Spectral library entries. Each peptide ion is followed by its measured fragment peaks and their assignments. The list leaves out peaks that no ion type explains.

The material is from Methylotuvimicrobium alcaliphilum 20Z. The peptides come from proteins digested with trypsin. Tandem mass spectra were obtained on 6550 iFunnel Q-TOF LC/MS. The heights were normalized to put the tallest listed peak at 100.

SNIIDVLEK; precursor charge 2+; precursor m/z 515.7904
829.499, 31 y7
716.418, 49 y6
603.335, 32 y5
507.284, 4 precursor-NH3^2
488.306, 7 y4
415.255, 4 y7^2
411.221, 5 b4-NH3
410.240, 2 b4-H2O
389.238, 4 y3
342.202, 3 int(IID)
328.185, 5 int(IDV)
315.166, 20 b3
287.171, 6 a3
258.144, 2 y2-H2O
229.118, 2 int(ID)
228.133, 3 int(NI)
227.177, 2 int(II)
202.083, 100 b2
199.180, 8 int(II-CO)
174.085, 2 a2
129.101, 5 y1-H2O
87.099, 5 imm(L/I) M+1
86.096, 34 imm(L/I)
84.080, 3 imm(K-NH3)
72.080, 10 imm(V)
Assignment confidence: high

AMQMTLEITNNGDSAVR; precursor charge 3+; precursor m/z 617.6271
1046.517, 6 y10
933.436, 20 y9
918.439, 9 b8
916.405, 17 y9-NH3
832.389, 28 y8
816.382, 14 y15-NH3^2
815.889, 8 y15-H2O^2
805.359, 20 b7
718.346, 33 y7
676.312, 10 b6
658.302, 11 b6-H2O
636.319, 7 y12-NH3^2
611.945, 8 precursor-NH3^3
604.303, 36 y6
588.278, 20 y11^2
563.232, 15 b5
547.285, 17 y5
523.764, 7 y10^2
462.181, 9 b4
458.705, 12 y9-NH3^2
432.255, 22 y4
345.222, 9 y3
344.180, 6 int(TLE)
331.142, 26 b3
274.185, 18 y2
260.105, 12 int(MQ)
258.144, 8 int(SAV)
243.135, 13 int(LE)
215.138, 13 int(TL)
203.085, 29 b2
104.051, 6 imm(M)
101.070, 30 imm(Q)
86.096, 100 imm(L/I)
74.060, 29 imm(T)
Assignment confidence: high